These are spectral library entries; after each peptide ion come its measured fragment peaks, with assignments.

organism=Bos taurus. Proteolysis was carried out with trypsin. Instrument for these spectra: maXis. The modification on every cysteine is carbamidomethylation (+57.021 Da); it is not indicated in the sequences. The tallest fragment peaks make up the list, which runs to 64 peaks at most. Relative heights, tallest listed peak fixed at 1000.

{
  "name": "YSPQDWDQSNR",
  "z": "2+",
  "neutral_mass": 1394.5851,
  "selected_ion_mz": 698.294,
  "ions": [[101.597,184],[112.049,419],[115.087,192],[116.011,201],[136.060,455],[152.055,542],[153.623,208],[167.054,364],[183.121,238],[183.260,198],[196.911,217],[198.123,377],[214.091,213],[225.042,400],[226.116,408],[239.092,1000],[270.783,233],[295.099,427],[299.058,412],[341.140,251,"int(PQD)"],[381.896,254],[445.589,243],[469.315,349],[573.249,394,"y9++"],[619.273,303,"y5"],[805.344,415,"y6"],[911.499,268],[920.375,803,"y7"],[1048.426,282,"y8"]]
}
Reliability: 0.99

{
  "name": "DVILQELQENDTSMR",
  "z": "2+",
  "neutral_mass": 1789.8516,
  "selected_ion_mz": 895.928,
  "ions": [[104.814,155],[110.071,231],[120.080,314],[129.101,304],[130.219,140],[131.865,132],[136.075,274],[152.056,186],[162.653,210],[175.118,358,"y1"],[187.107,400,"a2"],[194.088,163],[201.122,183],[215.102,829,"b2"],[223.106,210],[227.174,150,"int(IL)"],[242.148,259,"int(LQ)"],[257.220,143],[258.108,163,"int(QE)"],[328.185,1000,"b3"],[346.529,127],[371.190,332,"int(LQE)"],[441.268,252,"b4"],[494.239,158,"y4"],[609.265,177,"y5"],[644.333,188],[674.809,144],[698.359,173,"b6"],[723.301,409,"y6"],[756.376,157],[852.344,430,"y7"],[963.371,193,"y8-NH3"],[980.402,386,"y8"],[1093.487,567,"y9"],[1222.523,521,"y10"],[1223.511,244],[1332.587,191,"y11-H2O"],[1350.566,423,"y11"],[1790.324,184],[1816.458,168]]
}
Reliability: 0.99

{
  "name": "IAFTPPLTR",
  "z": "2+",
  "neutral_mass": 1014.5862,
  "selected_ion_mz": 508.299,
  "ions": [[112.050,69],[120.080,247,"F immonium"],[129.101,135],[136.060,161],[136.075,155],[137.058,44],[147.111,56],[149.022,87],[152.055,202],[157.132,122,"a2"],[160.768,57],[162.637,76],[167.054,207],[168.053,53],[169.050,57],[175.116,48,"y1"],[185.126,183,"b2"],[210.024,87],[223.105,539],[232.213,47],[233.127,67],[249.120,75],[251.101,112],[260.195,55],[260.837,43],[261.120,47],[268.122,60],[292.179,133,"y5++"],[320.064,68],[321.940,48],[357.072,43],[361.023,60],[365.057,50],[371.555,59],[379.078,80],[402.977,71],[403.978,130],[407.231,54,"y7-H2O++"],[419.988,214],[420.987,345],[421.989,1000],[474.995,51],[486.296,86,"y4"],[520.310,72],[521.315,89],[522.312,64],[583.349,417,"y5"],[632.340,60],[684.399,106,"y6"],[753.491,60],[763.441,59],[764.435,73],[831.464,190,"y7"],[902.502,77,"y8"]]
}
Reliability: 0.99

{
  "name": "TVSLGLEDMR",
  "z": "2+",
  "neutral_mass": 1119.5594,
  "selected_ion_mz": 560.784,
  "ions": [[101.071,58],[112.050,101],[117.052,31],[120.080,158],[129.102,57],[136.061,149],[136.075,91],[149.023,76],[152.056,219],[157.133,50],[162.989,35],[173.127,703,"a2"],[175.118,69,"y1"],[178.052,121],[185.127,87],[192.104,35],[192.998,138],[198.794,34],[201.121,173,"b2"],[210.024,1000],[223.106,61],[258.143,47,"int(SLG)"],[270.143,87,"b3-H2O"],[276.156,41],[288.152,59,"b3"],[296.328,35],[306.158,249,"y2"],[312.046,47],[374.087,45],[442.106,39],[457.809,37],[550.223,45,"y4"],[574.323,58],[644.408,45],[687.408,85],[718.573,51],[720.327,270,"y6"],[833.415,105,"y7"],[834.403,37],[894.500,48],[920.447,400,"y8"],[970.949,41],[1008.549,55]]
}
Reliability: 0.99

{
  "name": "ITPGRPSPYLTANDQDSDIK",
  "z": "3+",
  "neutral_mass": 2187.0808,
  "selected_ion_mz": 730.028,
  "ions": [[112.050,90],[120.080,481],[129.101,160,"y1-H2O"],[130.085,100,"y1-NH3"],[136.060,99],[142.122,492],[145.096,120,"int(TA-CO)"],[147.112,269,"y1"],[152.055,140],[152.106,109],[169.133,53],[173.091,103,"int(TA)"],[187.142,1000,"a2"],[215.138,583,"b2"],[260.195,445,"y2"],[296.662,51],[309.178,912],[311.180,155,"int(PGR)"],[324.199,77],[331.159,80],[364.194,86],[375.221,66,"y3"],[378.192,81],[420.737,56],[421.236,124],[434.735,121],[446.148,53,"int(DQDS)"],[462.255,213,"y4"],[463.250,68],[476.253,243,"b9-H2O++"],[485.258,92,"b9++"],[495.262,72,"int(PGRPS)"],[516.170,51],[520.769,52],[577.278,139,"y5"],[626.300,47,"y17+++"],[675.215,65],[688.308,72,"y6-NH3"],[705.330,168,"y6"],[722.987,61],[755.375,465],[820.359,116,"y7"],[821.383,71],[840.475,47],[849.377,73],[856.431,59],[857.881,152],[868.462,282],[917.368,54,"y8-NH3"],[934.397,307,"y8"],[941.496,60],[951.502,96,"b9-H2O"],[969.501,210,"b9"],[978.468,122,"y18-H2O++"],[978.963,166,"y18-NH3++"],[987.472,646,"y18++"],[987.975,958,"y18++ M+1"],[1005.445,242,"y9"],[1013.559,60],[1038.507,83],[1054.587,79],[1106.490,195,"y10"],[1269.593,143],[1378.216,53]]
}
Reliability: 0.99